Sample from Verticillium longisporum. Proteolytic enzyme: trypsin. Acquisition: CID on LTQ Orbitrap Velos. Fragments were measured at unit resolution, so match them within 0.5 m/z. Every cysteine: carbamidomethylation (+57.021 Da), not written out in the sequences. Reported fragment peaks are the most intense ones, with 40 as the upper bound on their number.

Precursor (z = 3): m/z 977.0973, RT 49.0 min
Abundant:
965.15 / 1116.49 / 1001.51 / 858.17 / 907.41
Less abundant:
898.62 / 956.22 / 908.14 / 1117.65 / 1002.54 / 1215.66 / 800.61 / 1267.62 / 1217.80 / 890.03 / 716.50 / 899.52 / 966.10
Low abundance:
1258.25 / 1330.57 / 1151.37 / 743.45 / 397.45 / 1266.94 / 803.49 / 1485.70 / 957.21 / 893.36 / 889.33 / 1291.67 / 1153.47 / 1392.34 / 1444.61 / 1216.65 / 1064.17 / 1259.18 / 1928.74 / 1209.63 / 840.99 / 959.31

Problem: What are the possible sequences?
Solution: FSLFESDHSTGNYNDVDPTSGYVSYK 0.99

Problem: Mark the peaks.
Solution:
  397.45 y(3)
  716.50 y(6)
  803.49 y(7)
  1001.51 y(9)
  1116.49 y(10)
  1215.66 y(11)
  1330.57 y(12)
  1444.61 y(13)
  890.03 y(16)^2
  1153.47 y(21)^2
  1291.67 y(23)^2
  1151.37 b(10)
  1485.70 b(13)
  743.45 b(13)^2
  800.61 b(14)^2
  858.17 b(15)^2
  907.41 b(16)^2
  1928.74 b(17)
  965.15 b(17)^2
  1064.17 b(19)^2
  1217.80 b(22)^2
  1266.94 b(23)^2
  898.62 b(16)-18^2
  956.22 b(17)-18^2
  1258.25 b(23)-18^2
  1002.54 y(9) 13C
  1117.65 y(10) 13C
  1216.65 y(11) 13C

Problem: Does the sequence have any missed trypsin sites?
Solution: Missed sites: 0.

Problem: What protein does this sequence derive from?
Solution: GH16 domain-containing protein (BN1708_015784, A0A0G4M7C8), residues 39 to 64 (not unique: other genes encoding it, 1).

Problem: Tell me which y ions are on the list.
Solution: y3, y6, y7, y9, y10, y11, y12, y13, y16, y21 and y23.

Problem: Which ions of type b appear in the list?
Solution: b10, b13, b14, b15, b16, b17, b19, b22 and b23.